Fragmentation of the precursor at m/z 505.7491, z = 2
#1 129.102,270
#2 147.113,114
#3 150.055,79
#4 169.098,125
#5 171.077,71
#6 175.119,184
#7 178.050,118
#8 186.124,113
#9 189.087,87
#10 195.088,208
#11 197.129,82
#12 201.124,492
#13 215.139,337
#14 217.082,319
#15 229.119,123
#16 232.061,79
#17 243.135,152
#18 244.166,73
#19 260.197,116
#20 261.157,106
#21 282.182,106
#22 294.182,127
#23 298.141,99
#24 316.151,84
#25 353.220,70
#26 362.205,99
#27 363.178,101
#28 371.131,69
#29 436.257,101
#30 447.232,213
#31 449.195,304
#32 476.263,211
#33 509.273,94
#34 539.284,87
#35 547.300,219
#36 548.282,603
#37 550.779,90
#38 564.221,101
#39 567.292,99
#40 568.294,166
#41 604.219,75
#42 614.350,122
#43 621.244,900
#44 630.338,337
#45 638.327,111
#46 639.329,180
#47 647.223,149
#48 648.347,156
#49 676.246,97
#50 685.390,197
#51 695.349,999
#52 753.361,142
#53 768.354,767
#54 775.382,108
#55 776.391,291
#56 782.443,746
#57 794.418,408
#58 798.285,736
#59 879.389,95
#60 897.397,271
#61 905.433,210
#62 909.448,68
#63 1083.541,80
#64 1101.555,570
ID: TDVFTGQSR (confidence 0.99)
Modified residues: none; Formula: C42H67N13O16; Monoisotopic mass: 1009.4829 Da; Intensity explained: 22%
Identified fragments:
mz,ion
175.119,y1+
189.087,a2+
217.082,b2+
298.141,b3-H2O+
316.151,b3+
447.232,y4+
548.282,y5+
695.349,y6+
794.418,y7+
909.448,y8+
Probably co-isolated: LEGSDFTNK/2 at m/z 505.74, with y1+ 147.113, b2+ 243.135, y2+ 261.157, y3+ 362.205, y4+ 509.273, y7+ 768.354, y8+ 897.397

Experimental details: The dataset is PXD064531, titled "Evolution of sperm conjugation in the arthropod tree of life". Conditions of this sample: organism: Cuerna striata; material: spermatostyles (pooled from several males); extract: SDS-PAGE gel slice, in-gel tryptic digest; fraction: gel slice 4. Enzyme used for proteolysis: trypsin. Which instrument? Orbitrap Fusion Lumos.